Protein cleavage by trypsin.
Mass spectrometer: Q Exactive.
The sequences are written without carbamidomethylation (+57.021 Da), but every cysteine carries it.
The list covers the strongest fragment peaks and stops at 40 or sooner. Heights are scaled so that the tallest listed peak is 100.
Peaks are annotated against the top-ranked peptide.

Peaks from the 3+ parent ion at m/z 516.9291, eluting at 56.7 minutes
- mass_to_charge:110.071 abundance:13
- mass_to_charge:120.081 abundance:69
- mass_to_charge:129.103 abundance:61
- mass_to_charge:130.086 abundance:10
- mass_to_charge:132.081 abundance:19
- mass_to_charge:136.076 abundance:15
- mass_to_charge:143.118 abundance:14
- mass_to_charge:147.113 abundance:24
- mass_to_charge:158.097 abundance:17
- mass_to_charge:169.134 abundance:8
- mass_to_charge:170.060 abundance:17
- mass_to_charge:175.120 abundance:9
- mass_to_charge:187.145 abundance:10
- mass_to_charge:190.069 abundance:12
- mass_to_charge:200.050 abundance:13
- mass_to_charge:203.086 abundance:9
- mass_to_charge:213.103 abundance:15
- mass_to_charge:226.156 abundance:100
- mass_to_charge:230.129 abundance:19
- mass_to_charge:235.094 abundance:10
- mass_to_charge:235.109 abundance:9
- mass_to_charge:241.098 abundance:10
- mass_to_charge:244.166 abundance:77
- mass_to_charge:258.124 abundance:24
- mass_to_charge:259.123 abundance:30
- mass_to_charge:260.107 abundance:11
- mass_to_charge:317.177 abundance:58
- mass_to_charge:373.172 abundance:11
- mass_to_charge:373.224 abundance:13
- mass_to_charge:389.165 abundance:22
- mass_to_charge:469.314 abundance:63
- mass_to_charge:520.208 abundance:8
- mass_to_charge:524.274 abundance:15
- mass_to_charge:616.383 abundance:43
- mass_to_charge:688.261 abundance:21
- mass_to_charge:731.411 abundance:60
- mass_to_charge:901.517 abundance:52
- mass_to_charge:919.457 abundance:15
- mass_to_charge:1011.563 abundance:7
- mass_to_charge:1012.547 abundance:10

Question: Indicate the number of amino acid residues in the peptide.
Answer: 13 residues.

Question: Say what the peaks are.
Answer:
y1 +K	147.113
y2 +P	244.166
y4 +PK	469.314
y5 +F	616.383
y6 +D	731.411
y8 +GI	901.517
b2 +WA	258.124
b3 +M	389.165
b4 +M	520.208
y1-H2O	129.103
y1-NH3	130.086
y2-H2O	226.156
y9-H2O	1011.563
y9-NH3	1012.547
b6-NH3	688.261
a2	230.129
internal-AM	203.086
internal-MQ	260.107
internal-FPK	373.224
imm. F	120.081

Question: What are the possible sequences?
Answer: WAMMQGIDFPKPK
How sure: 99%